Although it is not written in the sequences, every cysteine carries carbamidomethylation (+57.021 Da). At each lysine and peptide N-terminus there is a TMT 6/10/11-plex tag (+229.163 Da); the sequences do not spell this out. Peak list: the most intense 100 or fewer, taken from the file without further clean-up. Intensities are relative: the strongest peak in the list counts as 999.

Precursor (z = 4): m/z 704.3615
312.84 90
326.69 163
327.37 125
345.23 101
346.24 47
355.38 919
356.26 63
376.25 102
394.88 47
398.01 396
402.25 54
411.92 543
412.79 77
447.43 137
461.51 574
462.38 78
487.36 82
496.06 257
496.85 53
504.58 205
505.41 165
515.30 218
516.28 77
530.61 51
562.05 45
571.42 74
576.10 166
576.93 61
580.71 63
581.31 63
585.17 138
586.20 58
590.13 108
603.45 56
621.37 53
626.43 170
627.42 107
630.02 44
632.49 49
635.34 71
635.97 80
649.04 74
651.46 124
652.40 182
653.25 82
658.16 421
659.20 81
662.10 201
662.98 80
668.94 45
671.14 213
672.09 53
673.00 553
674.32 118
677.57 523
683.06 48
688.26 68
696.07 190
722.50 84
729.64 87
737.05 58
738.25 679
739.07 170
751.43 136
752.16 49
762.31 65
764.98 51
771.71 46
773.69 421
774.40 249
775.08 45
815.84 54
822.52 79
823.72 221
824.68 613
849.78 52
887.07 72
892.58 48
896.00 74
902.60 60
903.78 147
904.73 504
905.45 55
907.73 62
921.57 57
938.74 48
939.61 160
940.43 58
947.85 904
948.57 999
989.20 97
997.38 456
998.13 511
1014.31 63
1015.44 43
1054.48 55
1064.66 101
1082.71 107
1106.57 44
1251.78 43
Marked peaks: 376.25 (y1), 651.46 (y3), 902.60 (y5), 658.16 (y9^2), 738.25 (y10^2), 773.69 (y11^2), 947.85 (y14^2), 997.38 (y15^2), 345.23 (b1), 402.25 (b2), 515.30 (b3), 652.40 (b4), 355.38 (b5^2), 822.52 (b6), 411.92 (b6^2), 921.57 (b7), 461.51 (b7^2), 585.17 (b9^2), 671.14 (b11^2), 662.10 (b11-H2O^2), 326.69 (b4^2 or y3^2), 487.36 (a3 or y2-NH3), 504.58 (y2 or b8^2), 516.28 (b3 13C), 653.25 (b4 13C)
Shortlist:
  DGLHGIVSCTACGQQVNHFQK: confident, 99%
Formula: C114[13C]8H194N34[15N]2O36S2
Error: +2.2 ppm
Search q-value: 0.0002
Protein: Transcriptional regulator ATRX (ATRX, P46100)
Residues: 163-183
Taxon: Homo sapiens
Neutral mass: 2813.417 Da
Order not shown by the fragments: S8-C9, G13-V16, N17-H18, F19-Q20

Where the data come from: Derived from Homo sapiens. Experimental condition: run type: fraction series; strain: Jurkat; material: cells; health: T-cell acute lymphoblastic leukemia cell line; time: 4 hours; tmt channels: vehicle (DMSO) x3, ALV1 1 µM, ALV2 1 µM; fraction: 9. Peptides were generated by digestion with trypsin. Which instrument and fragmentation? Orbitrap Fusion Lumos and CID. Fragment tolerance: 0.5 m/z.